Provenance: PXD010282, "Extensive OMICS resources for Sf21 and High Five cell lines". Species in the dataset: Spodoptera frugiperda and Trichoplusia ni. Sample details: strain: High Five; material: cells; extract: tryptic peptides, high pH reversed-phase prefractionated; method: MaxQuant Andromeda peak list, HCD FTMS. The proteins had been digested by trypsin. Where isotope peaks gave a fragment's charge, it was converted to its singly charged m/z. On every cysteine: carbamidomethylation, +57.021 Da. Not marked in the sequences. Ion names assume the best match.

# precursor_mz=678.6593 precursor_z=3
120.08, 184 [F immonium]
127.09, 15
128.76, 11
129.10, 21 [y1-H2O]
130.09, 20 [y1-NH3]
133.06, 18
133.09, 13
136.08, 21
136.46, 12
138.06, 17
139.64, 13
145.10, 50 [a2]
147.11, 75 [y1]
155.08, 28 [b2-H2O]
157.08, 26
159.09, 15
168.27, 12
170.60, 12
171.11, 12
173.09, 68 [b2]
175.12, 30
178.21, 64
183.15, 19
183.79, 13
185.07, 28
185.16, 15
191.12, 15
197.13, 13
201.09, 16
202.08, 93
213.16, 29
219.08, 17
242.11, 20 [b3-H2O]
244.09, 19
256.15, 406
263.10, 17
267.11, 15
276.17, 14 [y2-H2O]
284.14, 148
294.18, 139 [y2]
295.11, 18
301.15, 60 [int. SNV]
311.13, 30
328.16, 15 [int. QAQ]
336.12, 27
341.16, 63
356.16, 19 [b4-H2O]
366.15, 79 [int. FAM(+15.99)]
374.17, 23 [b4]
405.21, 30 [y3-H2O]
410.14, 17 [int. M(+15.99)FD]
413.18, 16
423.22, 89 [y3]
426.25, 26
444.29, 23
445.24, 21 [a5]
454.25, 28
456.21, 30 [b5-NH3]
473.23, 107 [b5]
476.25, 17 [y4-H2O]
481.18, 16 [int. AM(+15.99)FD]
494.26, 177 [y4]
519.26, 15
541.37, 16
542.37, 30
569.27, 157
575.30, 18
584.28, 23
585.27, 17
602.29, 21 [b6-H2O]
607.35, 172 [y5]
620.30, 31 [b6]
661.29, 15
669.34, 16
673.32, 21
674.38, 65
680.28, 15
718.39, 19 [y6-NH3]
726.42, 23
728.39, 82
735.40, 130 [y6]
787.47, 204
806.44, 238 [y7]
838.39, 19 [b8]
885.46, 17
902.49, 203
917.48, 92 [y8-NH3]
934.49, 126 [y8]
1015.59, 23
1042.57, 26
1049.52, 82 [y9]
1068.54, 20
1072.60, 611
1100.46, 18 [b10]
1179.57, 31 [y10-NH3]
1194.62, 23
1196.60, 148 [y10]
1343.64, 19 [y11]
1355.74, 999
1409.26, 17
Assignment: ATSNVFAM(+15.99)FDQAQIAEFK
Est. probability: 0.99
Other possibilities: none close
Modified residues: oxidation on M8; Monoisotopic mass: 2032.9564 Da; Error: -0.2 ppm; Bonds covered: 15 of 17; Protein match: Myosin regulatory light chain sqh (LOC118274584, A0A2H1W6X1); Protein positions: 20-37; Order not fixed by the main ion series: A1-T2, S3-N4